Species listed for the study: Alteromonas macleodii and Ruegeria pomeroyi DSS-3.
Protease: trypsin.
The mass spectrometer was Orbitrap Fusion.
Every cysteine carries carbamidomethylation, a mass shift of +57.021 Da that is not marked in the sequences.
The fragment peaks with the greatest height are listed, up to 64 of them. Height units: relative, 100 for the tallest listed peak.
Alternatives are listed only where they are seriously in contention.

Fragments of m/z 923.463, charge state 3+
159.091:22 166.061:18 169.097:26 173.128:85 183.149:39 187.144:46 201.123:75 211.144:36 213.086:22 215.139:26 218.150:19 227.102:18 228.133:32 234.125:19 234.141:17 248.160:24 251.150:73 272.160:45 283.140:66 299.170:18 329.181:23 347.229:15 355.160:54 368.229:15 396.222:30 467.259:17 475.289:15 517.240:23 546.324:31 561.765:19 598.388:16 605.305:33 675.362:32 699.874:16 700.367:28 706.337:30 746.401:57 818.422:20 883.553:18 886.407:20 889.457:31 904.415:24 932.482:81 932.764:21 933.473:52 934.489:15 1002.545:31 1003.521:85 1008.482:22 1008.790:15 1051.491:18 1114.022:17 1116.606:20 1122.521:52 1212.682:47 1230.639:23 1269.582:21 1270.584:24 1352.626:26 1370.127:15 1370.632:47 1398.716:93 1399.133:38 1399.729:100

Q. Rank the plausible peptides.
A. LHPEQPDSFAFTPANLAWAEAQVTK
Certainty: confident, 99%

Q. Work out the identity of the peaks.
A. 248.160 -> y2 +TK, 347.229 -> y3 +V, 475.289 -> y4 +Q, 546.324 -> y5 +A, 675.362 -> y6 +E, 746.401 -> y7 +A, 932.482 -> y8 +W, 1003.521 -> y9 +A, 1116.606 -> y10 +L, 1230.639 -> y11 +N, 699.874 -> y13²⁺ +PA, 251.150 -> b2 +LH, 605.305 -> b5 +PEQ, 904.415 -> b8 +PDS, 1051.491 -> b9 +F, 1122.521 -> b10 +A, 561.765 -> b10²⁺, 1269.582 -> b11 +F, 1370.632 -> b12 +T, 329.181 -> y6-H2O²⁺, 886.407 -> b8-H2O, 517.240 -> b9-H2O²⁺, 1352.626 -> b12-H2O, 169.097 -> internal-PA, 173.128 -> internal-VT-CO, 201.123 -> internal-VT, 213.086 -> internal-PD, 227.102 -> internal-PE, 228.133 -> internal-NL, 283.140 -> internal-PAN, 299.170 -> internal-ANL, 355.160 -> internal-PEQ, 396.222 -> internal-PANL, 467.259 -> internal-PANLA, 159.091 -> imm. W, 1270.584 -> b11 iso1
Further peaks fit a co-eluting peptide: WKGDIESFAGTSAGFPIIADEGLAVSK [z=3] - 818.422 -> y8, 889.457 -> y9, 1002.545 -> y10, 1212.682 -> y12